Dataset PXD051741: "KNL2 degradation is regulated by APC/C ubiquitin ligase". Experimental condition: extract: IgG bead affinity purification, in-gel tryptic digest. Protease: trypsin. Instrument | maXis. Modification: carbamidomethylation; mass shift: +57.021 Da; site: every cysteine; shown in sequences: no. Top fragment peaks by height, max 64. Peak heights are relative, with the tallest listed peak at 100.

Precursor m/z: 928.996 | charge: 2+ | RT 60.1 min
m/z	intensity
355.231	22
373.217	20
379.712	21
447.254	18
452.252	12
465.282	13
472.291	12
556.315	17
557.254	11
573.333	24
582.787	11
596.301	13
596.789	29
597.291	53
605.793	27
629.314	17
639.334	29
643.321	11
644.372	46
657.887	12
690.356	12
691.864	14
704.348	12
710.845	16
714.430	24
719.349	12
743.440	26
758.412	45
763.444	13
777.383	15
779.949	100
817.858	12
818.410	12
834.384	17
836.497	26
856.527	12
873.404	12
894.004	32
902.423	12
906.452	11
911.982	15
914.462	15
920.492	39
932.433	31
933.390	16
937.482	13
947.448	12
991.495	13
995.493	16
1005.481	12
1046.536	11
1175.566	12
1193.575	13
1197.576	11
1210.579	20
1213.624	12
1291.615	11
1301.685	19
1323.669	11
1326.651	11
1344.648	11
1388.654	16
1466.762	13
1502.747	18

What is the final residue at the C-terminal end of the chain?
It is arginine (R).

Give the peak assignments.
y3 +TPR at 373.217; y4 +V at 472.291; y5 +T at 573.333; y6 +A at 644.372; y7 +V at 743.440; y8 +L at 856.527; y12 at 1301.685; y14 +NS at 1502.747; b3 +QLL at 355.231; b5 +NS at 556.315; b8 +GME at 873.404; b11 +QLV at 1213.624; b4-NH3 at 452.252; b6-NH3 at 596.301; b14-H2O at 1466.762; precursor-NH3++ at 920.492

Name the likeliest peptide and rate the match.
QLLNSGMEQLVATVTPR - 0.99

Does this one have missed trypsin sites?
The peptide contains none.

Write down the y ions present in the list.
y3, y4, y5, y6, y7, y8, y12 and y14.

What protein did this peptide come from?
Conserved oligomeric Golgi complex subunit 4 (COG4, Q8L838), residues 556 to 572 (not unique: other genes encoding it, 2).